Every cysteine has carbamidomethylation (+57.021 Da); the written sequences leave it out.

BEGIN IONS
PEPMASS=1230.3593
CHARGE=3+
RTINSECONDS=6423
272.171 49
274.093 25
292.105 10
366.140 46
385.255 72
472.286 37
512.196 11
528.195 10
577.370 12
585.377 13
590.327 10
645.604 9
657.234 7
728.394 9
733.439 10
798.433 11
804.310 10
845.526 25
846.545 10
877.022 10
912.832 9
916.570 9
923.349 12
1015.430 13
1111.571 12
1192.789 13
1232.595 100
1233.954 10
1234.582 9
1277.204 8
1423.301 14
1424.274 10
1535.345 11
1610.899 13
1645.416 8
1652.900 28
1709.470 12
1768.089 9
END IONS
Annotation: 272.17 (y2) | 385.26 (y3) | 472.29 (y4) | 585.38 (y5) | 845.53 (y7) | 916.57 (y8) | 1652.90 (b32++) | 1709.47 (b33++)
Proposed peptide: YSIVADHQSQEVTPAAILPLVIGVSAIALFLSIPR - weak

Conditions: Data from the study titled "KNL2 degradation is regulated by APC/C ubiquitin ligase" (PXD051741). The sample under study is from Arabidopsis thaliana. Sample details: extract: IgG bead affinity purification, in-gel tryptic digest. Protease used: trypsin. Instrument = maXis.